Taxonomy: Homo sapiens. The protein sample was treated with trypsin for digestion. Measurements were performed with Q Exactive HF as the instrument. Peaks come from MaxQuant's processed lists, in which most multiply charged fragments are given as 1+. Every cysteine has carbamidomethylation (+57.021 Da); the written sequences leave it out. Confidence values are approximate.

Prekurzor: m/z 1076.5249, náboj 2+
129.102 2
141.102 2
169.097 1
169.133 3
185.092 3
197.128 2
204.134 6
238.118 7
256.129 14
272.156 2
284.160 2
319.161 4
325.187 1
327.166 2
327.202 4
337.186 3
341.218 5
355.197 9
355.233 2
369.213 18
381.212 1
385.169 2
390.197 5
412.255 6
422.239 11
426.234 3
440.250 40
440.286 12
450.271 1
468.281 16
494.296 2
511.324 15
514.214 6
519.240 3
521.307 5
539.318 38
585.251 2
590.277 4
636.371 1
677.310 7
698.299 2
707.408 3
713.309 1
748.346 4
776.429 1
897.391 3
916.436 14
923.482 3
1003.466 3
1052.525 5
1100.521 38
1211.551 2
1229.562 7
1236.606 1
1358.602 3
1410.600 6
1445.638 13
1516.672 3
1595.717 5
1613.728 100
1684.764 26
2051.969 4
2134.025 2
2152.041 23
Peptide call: VPSALAPASQ(deam)EPSPAASAEADGK
Conf.: 99%
Molecular formula: C91H146N24O36
Mass error: +1.0 ppm
Explained intensity: 90%
Cleavages seen: 19 of 22
Neutral mass: 2151.035 Da
Stretches of unproven order: V1-P2, P14-A15, G22-K23
Annotated peaks:
129.102 2 <y1-H2O>
141.102 2 <internal AP-CO>
169.097 1 <internal AP>
169.133 3 <a2>
185.092 3 <internal PS>
197.128 2 <b2>
204.134 6 <y2>
238.118 7 <internal PSA-H2O>
256.129 14 <internal PSA>
272.156 2 <none>
284.160 2 <b3>
319.161 4 <y3>
325.187 1 <none>
327.166 2 <internal APAS>
327.202 4 <a4>
337.186 3 <b4-H2O>
341.218 5 <none>
355.197 9 <b4>
355.233 2 <none>
369.213 18 <internal PSAL>
381.212 1 <none>
385.169 2 <internal PASQ(deam)>
390.197 5 <y4>
412.255 6 <none>
422.239 11 <none>
426.234 3 <none>
440.250 40 <internal PSALA>
440.286 12 <a5>
450.271 1 <b5-H2O>
468.281 16 <b5>
494.296 2 <none>
511.324 15 <a6>
514.214 6 <internal PASQ(deam)E>
519.240 3 <y5>
521.307 5 <b6-H2O>
539.318 38 <b6>
585.251 2 <none>
590.277 4 <y6>
636.371 1 <b7>
677.310 7 <y7>
698.299 2 <none>
707.408 3 <b8>
713.309 1 <none>
748.346 4 <y8>
776.429 1 <b9-H2O>
897.391 3 <none>
916.436 14 <y10>
923.482 3 <b10>
1003.466 3 <y11>
1052.525 5 <b11>
1100.521 38 <y12>
1211.551 2 <y13-H2O>
1229.562 7 <y13>
1236.606 1 <b13>
1358.602 3 <y14>
1410.600 6 <none>
1445.638 13 <y15>
1516.672 3 <y16>
1595.717 5 <y17-H2O>
1613.728 100 <y17>
1684.764 26 <y18>
2051.969 4 <none>
2134.025 2 <none>
2152.041 23 <prec>